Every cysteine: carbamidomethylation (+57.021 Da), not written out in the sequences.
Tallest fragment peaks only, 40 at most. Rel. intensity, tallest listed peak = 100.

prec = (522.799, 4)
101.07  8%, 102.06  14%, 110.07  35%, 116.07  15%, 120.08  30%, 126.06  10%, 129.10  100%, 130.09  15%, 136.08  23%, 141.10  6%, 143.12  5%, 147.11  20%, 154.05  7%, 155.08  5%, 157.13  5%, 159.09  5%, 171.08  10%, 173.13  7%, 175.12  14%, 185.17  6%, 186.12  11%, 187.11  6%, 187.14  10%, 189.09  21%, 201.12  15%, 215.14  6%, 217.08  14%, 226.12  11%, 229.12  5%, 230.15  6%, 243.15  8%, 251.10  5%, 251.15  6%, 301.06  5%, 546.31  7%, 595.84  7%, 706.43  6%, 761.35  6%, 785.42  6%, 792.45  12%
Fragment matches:
immonium E 102.06
y1-H2O+ 129.10
y1-NH3+ 130.09
y1+ 147.11
a2+ 189.09
b2+ 217.08
y4-H2O++ 230.15
y10++ 546.31
y11++ 595.84
b7+ 785.42
y7+ 792.45
Potential peptides:
1. SENVNKLLVGNKSDLTTKK (90%)
Calculated mass: 2087.1586 Da
Bonds covered: 6 of 18
Order not shown by the fragments: S1-E2, N3-L7, G10-K12, S13-K18

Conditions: The sample material stems from Homo sapiens. Recorded for this sample: material: peripheral blood mononuclear cells; treatment: inflammatory stimulation plus dexamethasone; extract: cytoplasmic proteins. The experiment used HCD for fragmentation.